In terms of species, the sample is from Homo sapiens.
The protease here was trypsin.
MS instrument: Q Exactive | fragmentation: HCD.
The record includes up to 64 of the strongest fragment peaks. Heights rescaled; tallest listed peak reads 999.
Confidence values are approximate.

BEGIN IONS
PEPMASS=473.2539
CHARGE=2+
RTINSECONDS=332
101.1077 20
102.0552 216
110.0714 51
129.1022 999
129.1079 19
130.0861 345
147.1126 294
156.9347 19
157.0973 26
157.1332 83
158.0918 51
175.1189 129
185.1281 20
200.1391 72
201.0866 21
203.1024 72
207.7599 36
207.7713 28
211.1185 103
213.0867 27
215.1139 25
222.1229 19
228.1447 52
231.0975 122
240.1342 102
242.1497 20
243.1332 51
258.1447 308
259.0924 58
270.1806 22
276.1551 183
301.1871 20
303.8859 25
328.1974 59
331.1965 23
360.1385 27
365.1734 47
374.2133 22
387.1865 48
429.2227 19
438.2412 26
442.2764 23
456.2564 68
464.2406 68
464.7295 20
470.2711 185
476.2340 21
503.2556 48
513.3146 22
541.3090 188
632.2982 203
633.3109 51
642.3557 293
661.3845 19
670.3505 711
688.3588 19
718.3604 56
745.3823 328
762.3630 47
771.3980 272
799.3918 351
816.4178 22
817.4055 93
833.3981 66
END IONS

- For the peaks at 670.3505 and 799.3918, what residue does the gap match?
  Observed difference: 129.0413. Matching residue: glutamate (E). Residue mass: 129.0426.

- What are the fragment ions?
  147.1126	y1 +K
276.1551	y2 +E
476.2340	y4 +AE
718.3604	y6 +IE
228.1447	b2 +AR
470.2711	b4 +IE
541.3090	b5 +A
670.3505	b6 +E
799.3918	b7 +E
129.1022	y1-H2O
130.0861	y1-NH3
258.1447	y2-H2O
387.1865	y3-H2O
429.2227	y7-NH3^2
211.1185	b2-NH3
442.2764	a4
513.3146	a5
642.3557	a6
771.3980	a7
201.0866	int(EA)
231.0975	int(EE-CO)
243.1332	int(IE)
259.0924	int(EE)
101.1077	immonium K
102.0552	immonium E

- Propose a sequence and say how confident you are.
  ARIEAEEK
How sure: 99%
Other contenders: -

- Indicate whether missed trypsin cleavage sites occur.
  Number missed: 1, directly after R2.

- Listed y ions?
  y1, y2, y4 and y6.

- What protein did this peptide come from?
  Caldesmon (CALD1, Q05682), residues 293 to 300.

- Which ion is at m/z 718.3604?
  Peak at m/z 718.3604, assigned y6: the last 6 residues (IEAEEK), charge 1+.